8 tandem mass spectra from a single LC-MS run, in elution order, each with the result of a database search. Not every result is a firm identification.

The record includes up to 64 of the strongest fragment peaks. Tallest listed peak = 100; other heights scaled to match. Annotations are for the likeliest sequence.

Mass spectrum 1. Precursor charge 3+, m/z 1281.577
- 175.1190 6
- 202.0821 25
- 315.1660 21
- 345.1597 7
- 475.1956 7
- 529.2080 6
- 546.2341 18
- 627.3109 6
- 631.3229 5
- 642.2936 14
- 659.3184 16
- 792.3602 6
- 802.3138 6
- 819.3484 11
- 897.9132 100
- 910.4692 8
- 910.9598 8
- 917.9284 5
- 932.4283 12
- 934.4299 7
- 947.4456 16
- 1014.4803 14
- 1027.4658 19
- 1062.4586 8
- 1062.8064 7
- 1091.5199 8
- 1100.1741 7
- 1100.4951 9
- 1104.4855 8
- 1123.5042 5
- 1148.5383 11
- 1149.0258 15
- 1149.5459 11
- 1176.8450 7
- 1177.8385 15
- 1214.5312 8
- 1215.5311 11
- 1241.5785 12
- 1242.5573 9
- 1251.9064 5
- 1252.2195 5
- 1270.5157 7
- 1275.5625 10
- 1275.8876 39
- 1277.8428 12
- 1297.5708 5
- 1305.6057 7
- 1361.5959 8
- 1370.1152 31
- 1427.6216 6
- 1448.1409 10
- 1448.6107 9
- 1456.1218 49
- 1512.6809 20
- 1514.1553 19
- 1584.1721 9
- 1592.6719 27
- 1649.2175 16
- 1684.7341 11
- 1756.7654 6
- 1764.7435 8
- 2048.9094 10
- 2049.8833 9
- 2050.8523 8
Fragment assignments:
175.1190,y1 +R
934.4299,y8
627.3109,y10²⁺ +RY
792.3602,y13²⁺ +SNE
897.9132,y15²⁺ +PN
947.4456,y16²⁺ +V
1027.4658,y17²⁺ +C(cam)
1091.5199,y18²⁺ +K
1148.5383,y19²⁺ +N
1241.5785,y21²⁺ +GE
1305.6057,y22²⁺ +Q
1370.1152,y23²⁺ +E
1427.6216,y24²⁺ +D
1456.1218,y25²⁺ +G
1512.6809,y26²⁺ +I
1592.6719,y27²⁺ +C(cam)
1649.2175,y28²⁺ +L
1684.7341,y29²⁺ +A
1764.7435,y30²⁺ +C(cam)
1176.8450,y30³⁺
202.0821,b2 +SN
315.1660,b3 +L
475.1956,b4 +C(cam)
546.2341,b5 +A
659.3184,b6 +L
819.3484,b7 +C(cam)
932.4283,b8 +I
1104.4855,b10 +GD
1361.5959,b12 +EQ
2048.9094,b18
1584.1721,y27-NH3²⁺
529.2080,b5-NH3
642.2936,b6-NH3
802.3138,b7-NH3
1215.5311,b11-H2O
631.3229,a6
1275.5625,precursor-H2O³⁺
1275.8876,precursor-NH3³⁺
345.1597,int LC(cam)A
ID: SNLC(cam)ALC(cam)IGDEQGENKC(cam)VPNSNERYYGYTGAFR
Estimated confidence: high

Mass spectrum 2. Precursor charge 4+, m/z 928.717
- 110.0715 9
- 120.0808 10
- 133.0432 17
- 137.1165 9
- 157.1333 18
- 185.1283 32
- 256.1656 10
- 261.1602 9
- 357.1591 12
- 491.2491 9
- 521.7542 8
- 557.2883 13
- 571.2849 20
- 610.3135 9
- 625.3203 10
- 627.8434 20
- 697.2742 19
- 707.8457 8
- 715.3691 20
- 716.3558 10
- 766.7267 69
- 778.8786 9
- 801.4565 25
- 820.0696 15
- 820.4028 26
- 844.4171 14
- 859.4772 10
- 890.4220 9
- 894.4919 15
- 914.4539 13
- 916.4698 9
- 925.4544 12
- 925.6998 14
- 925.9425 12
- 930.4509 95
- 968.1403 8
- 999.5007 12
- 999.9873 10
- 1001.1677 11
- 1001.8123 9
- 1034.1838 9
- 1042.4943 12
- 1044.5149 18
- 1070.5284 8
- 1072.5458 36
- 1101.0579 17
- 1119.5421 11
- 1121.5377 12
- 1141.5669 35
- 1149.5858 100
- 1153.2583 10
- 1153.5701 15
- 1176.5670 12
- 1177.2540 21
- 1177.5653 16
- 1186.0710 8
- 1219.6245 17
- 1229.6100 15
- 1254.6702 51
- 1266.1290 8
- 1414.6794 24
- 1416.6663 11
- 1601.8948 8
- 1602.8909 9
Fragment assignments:
627.8434,y10²⁺
1601.8948,y13 +PLH
801.4565,y13²⁺
916.4698,y15²⁺ +DD
1072.5458,y18²⁺ +PSQ
715.3691,y18³⁺
1101.0579,y19²⁺ +G
1149.5858,y20²⁺ +P
766.7267,y20³⁺
1229.6100,y21²⁺ +C(cam)
1176.5670,y30³⁺
185.1283,b2 +LA
256.1656,b3 +A
1042.4943,b9
521.7542,b9²⁺
1141.5669,b10 +V
571.2849,b10²⁺
1414.6794,b12 +LC(cam)
707.8457,b12²⁺
157.1333,a2
110.0715,Imm-H
133.0432,Imm-C(cam)
1602.8909,y13 13C
ID: LAATEQYHQVLC(cam)PGPSQDDPLHPLNKLQEAWR
Estimated confidence: fairly high

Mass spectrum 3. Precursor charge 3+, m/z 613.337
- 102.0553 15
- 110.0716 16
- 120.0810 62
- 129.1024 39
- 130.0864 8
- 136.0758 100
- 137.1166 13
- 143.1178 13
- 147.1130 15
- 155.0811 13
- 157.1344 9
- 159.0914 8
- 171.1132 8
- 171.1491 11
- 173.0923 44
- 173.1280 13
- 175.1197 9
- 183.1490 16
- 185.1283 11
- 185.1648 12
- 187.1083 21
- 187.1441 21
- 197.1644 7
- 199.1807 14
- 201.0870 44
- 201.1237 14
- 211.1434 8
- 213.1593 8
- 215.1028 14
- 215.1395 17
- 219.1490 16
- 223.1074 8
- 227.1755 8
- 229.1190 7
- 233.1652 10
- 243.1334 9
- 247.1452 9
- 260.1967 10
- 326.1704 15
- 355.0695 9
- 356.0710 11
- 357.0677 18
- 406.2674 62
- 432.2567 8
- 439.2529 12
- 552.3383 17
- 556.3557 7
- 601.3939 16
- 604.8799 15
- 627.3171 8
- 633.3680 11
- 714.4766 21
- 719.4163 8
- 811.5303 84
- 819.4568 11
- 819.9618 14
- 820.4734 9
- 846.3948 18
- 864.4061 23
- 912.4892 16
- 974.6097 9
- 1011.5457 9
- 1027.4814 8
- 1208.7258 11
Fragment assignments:
147.1130,y1 +K
260.1967,y2 +L
187.1441,y3²⁺ +L
601.3939,y5 +DL
714.4766,y6 +L
811.5303,y7 +P
406.2674,y7²⁺
719.4163,y12²⁺
819.4568,y14²⁺ +AE
201.0870,b2 +AE
864.4061,b8
1027.4814,b9 +Y
129.1024,y1-H2O
130.0864,y1-NH3
846.3948,b8-H2O
173.0923,a2
183.1490,int PL-CO
199.1807,int LL-CO
201.1237,int LD-CO
211.1434,int PL
227.1755,int LL
229.1190,int LD
326.1704,int PLD
439.2529,int PLDL
552.3383,int PLDLL
102.0553,Imm-E
120.0810,Imm-F
136.0758,Imm-Y
819.9618,y14²⁺ 13C
ID: AEAEKTFSYPLDLLLK
Estimated confidence: high

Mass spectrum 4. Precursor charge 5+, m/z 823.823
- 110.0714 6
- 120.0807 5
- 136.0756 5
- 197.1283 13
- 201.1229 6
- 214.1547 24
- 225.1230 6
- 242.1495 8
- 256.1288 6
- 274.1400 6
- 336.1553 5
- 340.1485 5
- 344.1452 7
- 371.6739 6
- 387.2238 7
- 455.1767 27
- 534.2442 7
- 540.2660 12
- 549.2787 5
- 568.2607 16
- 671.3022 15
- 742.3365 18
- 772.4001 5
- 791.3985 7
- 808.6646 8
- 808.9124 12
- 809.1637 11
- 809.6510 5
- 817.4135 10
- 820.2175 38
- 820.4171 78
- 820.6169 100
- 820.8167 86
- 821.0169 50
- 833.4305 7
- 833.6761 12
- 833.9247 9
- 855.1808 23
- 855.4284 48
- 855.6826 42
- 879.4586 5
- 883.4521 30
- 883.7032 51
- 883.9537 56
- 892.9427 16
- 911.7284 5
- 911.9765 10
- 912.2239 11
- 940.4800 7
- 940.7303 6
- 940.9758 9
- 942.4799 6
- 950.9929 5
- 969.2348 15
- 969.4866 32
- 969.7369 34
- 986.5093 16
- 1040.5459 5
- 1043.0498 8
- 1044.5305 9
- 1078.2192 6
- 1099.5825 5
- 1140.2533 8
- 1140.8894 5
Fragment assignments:
534.2442,y4
671.3022,y5 +H
336.1553,y5²⁺
742.3365,y6 +A
371.6739,y6²⁺
855.4284,y7 +I
549.2787,y9²⁺ +EL
892.9427,y15²⁺
242.1495,b2 +QI
225.1230,b2-NH3
340.1485,b3-NH3
455.1767,b4-NH3
568.2607,b5-NH3
214.1547,a2
820.2175,precursor-H2O⁵⁺
820.4171,precursor-NH3⁵⁺
344.1452,int IDD
110.0714,Imm-H
136.0756,Imm-Y
820.6169,precursor-NH3⁵⁺ 13C
820.8167,precursor-NH3⁵⁺ 13C2
821.0169,precursor-NH3⁵⁺ 13C3
ID: QIDDILSVASVRPAVLQVEC(cam)HPYLAQN(deam)ELIAHC(cam)QAR
Estimated confidence: low
Alternative assignments: QIDDILSVASVRPAVLQVEC(cam)HPYLAQ(deam)NELIAHC(cam)QAR (very low)

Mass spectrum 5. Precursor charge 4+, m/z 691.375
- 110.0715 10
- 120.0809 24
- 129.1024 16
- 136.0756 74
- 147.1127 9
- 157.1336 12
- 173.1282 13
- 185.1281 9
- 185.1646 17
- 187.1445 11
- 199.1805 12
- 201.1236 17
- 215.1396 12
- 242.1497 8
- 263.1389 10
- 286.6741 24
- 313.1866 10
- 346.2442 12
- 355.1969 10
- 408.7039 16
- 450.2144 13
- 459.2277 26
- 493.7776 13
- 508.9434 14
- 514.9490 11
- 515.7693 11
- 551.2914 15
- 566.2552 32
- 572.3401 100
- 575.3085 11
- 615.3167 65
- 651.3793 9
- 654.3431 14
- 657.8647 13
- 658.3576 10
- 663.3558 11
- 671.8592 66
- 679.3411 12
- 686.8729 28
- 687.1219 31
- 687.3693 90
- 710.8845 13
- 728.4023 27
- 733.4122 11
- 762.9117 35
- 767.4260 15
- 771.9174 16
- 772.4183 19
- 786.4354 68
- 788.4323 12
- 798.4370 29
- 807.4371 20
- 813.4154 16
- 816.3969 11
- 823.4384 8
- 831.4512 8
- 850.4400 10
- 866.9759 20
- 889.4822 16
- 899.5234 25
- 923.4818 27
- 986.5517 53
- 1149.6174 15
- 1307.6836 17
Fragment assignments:
147.1127,y1 +K
346.2442,y3 +KA
572.3401,y5 +PE
286.6741,y5²⁺
687.3693,y6 +D
786.4354,y7 +V
899.5234,y8 +L
986.5517,y9 +S
493.7776,y9²⁺
1149.6174,y10 +Y
575.3085,y10²⁺
1307.6836,y12 +SA
654.3431,y12²⁺
710.8845,y13²⁺ +I
767.4260,y14²⁺ +L
831.4512,y15²⁺ +Q
866.9759,y16²⁺ +A
566.2552,b5
679.3411,b6 +I
816.3969,b7 +H
408.7039,b7²⁺
459.2277,b8²⁺ +T
515.7693,b9²⁺ +L
551.2914,b10²⁺ +A
615.3167,b11²⁺ +Q
671.8592,b12²⁺ +L
728.4023,b13²⁺ +I
771.9174,b14²⁺ +S
514.9490,b14³⁺
807.4371,b15²⁺ +A
129.1024,y1-H2O
201.1236,y2-NH3
762.9117,b14-H2O²⁺
798.4370,b15-H2O²⁺
923.4818,b17-H2O²⁺
686.8729,precursor-H2O⁴⁺
687.1219,precursor-NH3⁴⁺
157.1336,int LA-CO
185.1281,int LA
187.1445,int TL-CO
215.1396,int TL
242.1497,int QL
313.1866,int LAQ
355.1969,int PEK
110.0715,Imm-H
136.0756,Imm-Y
772.4183,b14²⁺ 13C
ID: (pyro)-QNPKDIHTLAQLISAYSLVDPEKAK
Estimated confidence: high

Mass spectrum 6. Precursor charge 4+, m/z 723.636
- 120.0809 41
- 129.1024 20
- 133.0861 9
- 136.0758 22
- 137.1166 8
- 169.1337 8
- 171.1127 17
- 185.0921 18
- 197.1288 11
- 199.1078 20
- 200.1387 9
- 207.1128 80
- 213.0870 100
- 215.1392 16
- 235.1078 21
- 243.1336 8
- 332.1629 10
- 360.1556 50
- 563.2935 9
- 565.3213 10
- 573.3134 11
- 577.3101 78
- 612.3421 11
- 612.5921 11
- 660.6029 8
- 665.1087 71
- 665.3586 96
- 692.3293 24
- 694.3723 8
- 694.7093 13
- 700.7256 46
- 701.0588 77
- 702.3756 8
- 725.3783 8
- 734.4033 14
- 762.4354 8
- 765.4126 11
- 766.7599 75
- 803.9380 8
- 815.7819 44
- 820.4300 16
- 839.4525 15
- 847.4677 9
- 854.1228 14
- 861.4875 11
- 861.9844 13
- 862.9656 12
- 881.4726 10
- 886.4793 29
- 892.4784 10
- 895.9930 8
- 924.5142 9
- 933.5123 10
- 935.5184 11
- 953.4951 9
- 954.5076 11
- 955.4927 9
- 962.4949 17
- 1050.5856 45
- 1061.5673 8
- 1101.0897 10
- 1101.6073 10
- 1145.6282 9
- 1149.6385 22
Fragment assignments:
577.3101,y5
692.3293,y6 +D
820.4300,y7 +K
933.5123,y8 +L
565.3213,y10²⁺ +PV
1050.5856,y19²⁺
700.7256,y19³⁺
734.4033,y20³⁺ +T
1149.6385,y21²⁺ +P
766.7599,y21³⁺
815.7819,y22³⁺ +F
854.1228,y23³⁺ +D
886.4793,y24³⁺ +P
665.1087,y24⁴⁺
235.1078,b2 +SF
332.1629,b3 +P
207.1128,a2
169.1337,int PV-CO
171.1127,int PT-CO
185.0921,int SP
197.1288,int PV
199.1078,int PT
213.0870,int PD
360.1556,int FPD
120.0809,Imm-F
665.3586,y24⁴⁺ 13C
701.0588,y19³⁺ 13C
ID: SFPDFPTPGVVFRDISPVLKDPASFR
Estimated confidence: fairly high

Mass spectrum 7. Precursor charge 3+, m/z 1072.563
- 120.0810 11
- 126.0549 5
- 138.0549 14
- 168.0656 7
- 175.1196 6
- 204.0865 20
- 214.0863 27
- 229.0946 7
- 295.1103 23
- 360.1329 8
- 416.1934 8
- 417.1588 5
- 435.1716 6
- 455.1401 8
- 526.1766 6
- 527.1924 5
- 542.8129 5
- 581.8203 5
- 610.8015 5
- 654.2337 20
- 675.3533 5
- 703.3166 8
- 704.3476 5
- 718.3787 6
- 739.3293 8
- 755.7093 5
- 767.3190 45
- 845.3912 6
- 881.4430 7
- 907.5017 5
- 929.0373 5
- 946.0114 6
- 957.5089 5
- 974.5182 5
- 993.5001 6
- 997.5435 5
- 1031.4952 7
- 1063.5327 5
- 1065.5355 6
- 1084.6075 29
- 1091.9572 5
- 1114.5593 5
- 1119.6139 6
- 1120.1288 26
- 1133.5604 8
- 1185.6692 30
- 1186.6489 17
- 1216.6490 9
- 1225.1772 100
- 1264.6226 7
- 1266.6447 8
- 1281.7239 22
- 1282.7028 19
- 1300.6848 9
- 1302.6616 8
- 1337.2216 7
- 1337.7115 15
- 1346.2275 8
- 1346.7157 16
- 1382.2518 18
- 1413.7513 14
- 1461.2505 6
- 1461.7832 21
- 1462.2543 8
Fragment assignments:
175.1196,y1 +R
1084.6075,y10
542.8129,y10²⁺
1185.6692,y11 +T
1300.6848,y12 +D
1413.7513,y13 +I
907.5017,y17²⁺
1119.6139,y21²⁺
1225.1772,y23²⁺ +PN
1281.7239,y24²⁺ +L
1461.2505,y27²⁺ +C(cam)AQ
974.5182,y27³⁺
295.1103,b2 +FM(ox)
455.1401,b3 +C(cam)
526.1766,b4 +A
654.2337,b5 +Q
767.3190,b6 +L
1216.6490,y23-NH3²⁺
1337.2216,y25-NH3²⁺
703.3166,b6-CH4SO
739.3293,a6
360.1329,int C(cam)AQ
120.0810,Imm-F
1337.7115,y25-NH3²⁺ 13C
ID: FM(ox)C(cam)AQLPNPVLDSISIIDTPGILSGEKQR
Estimated confidence: fairly high

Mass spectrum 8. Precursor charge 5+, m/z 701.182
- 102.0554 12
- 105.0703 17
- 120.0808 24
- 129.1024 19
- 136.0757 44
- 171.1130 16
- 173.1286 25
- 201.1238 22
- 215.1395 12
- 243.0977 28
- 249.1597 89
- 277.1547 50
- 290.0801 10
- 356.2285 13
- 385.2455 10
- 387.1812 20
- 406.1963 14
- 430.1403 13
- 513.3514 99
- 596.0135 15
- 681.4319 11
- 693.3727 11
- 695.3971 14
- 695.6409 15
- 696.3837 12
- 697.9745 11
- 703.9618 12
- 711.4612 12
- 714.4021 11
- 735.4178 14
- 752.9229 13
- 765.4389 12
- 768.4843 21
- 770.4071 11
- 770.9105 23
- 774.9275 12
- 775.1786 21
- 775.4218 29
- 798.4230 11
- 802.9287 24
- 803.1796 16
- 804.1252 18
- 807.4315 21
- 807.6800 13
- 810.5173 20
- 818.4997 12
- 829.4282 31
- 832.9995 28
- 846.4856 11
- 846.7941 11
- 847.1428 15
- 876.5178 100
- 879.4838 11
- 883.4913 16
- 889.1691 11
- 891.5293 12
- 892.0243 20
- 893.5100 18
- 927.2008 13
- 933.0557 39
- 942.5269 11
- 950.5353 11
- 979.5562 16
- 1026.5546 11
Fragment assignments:
513.3514,y4
711.4612,y6 +PT
356.2285,y6²⁺
891.5293,y16²⁺
765.4389,y21³⁺
846.4856,y23³⁺ +QD
889.1691,y24³⁺ +Q
950.5353,y26³⁺ +AL
979.5562,y27³⁺ +S
277.1547,b2 +YL
406.1963,b3 +E
249.1597,a2
102.0554,Imm-E
120.0808,Imm-F
136.0757,Imm-Y
892.0243,y16²⁺ 13C
ID: YLEC(cam)SALQQDGVKEVFAEAVRAVLNPTPIKR
Estimated confidence: fairly high

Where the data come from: The biological material was derived from Homo sapiens. Experimental condition: material: prostate tissue, FFPE radical prostatectomy; extract: whole cell protein extract, FASP digest; method: super-SILAC spike-in, SAX fractionation, Q Exactive. The peptides result from digestion with trypsin. Spectra were acquired by HCD fragmentation.